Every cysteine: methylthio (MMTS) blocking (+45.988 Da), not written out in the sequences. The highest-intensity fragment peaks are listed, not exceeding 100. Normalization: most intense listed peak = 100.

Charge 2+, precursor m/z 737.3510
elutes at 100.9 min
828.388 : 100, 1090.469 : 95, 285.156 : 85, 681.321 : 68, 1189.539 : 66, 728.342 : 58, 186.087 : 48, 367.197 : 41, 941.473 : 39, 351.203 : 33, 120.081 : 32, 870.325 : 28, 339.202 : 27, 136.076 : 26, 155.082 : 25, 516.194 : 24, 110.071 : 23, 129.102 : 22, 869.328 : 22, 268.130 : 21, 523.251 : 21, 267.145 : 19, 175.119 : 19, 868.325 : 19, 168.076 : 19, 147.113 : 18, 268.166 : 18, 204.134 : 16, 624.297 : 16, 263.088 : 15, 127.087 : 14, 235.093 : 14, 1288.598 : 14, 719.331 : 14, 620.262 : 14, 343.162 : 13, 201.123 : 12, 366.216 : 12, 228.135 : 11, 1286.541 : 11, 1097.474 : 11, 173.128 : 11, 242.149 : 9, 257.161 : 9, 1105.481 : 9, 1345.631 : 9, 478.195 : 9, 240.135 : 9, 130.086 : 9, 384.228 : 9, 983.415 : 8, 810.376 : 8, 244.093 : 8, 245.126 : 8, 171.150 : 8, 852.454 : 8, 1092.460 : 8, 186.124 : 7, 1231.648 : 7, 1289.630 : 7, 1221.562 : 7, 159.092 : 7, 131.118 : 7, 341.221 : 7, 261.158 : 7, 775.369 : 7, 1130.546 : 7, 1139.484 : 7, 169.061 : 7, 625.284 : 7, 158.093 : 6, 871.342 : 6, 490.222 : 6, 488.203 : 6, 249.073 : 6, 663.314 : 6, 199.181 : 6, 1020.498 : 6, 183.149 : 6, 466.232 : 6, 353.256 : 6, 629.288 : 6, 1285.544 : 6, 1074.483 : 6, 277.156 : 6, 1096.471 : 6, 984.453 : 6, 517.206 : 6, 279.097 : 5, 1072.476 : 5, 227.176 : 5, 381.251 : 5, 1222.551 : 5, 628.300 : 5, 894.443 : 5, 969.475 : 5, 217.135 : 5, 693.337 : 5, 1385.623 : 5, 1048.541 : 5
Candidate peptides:
* QGVVCIFGTGDFGK | 99%
Calculated monoisotopic mass: 1472.6792 Da
Matched intensity: 63%
Cleavages seen: 13 of 13
Protein: Metalloreductase STEAP4 (Steap4, Q4V8K1)
Protein's organism: Rattus norvegicus
Observed mass: 1472.687 Da
Annotated peaks:
120.08,immonium F
129.10,y1-H2O+
130.09,y1-NH3+
147.11,y1+
158.09,a2+
168.08,b2-H2O+
169.06,b2-NH3+
186.09,b2+
186.12,y2-H2O+
204.13,y2+
235.09,internal CI-CO
249.07,internal VC
257.16,a3+
261.16,internal IF
263.09,internal CI
267.15,b3-H2O+
268.13,b3-NH3+
285.16,b3+
351.20,y3+
366.22,b4-H2O+
367.20,b4-NH3+
384.23,b4+
466.23,y4+
516.19,b5-NH3+
523.25,y5+
624.30,y6+
628.30,b6-H2O+
663.31,y7-H2O+
681.32,y7+
728.34,precursor-H2O++
775.37,b7-H2O+
810.38,y8-H2O+
828.39,y8+
941.47,y9+
1090.47,y10+
1105.48,b11-H2O+
1189.54,y11+
1288.60,y12+
1345.63,y13+

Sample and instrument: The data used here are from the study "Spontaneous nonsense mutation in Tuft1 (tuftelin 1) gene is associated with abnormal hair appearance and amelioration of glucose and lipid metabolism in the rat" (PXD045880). Origin (species): Rattus norvegicus. Sample details: strain: BXH6 recombinant inbred; material: liver; genotype: wild type. The digesting enzyme was trypsin. Which instrument and fragmentation? Orbitrap Exploris 480 and HCD.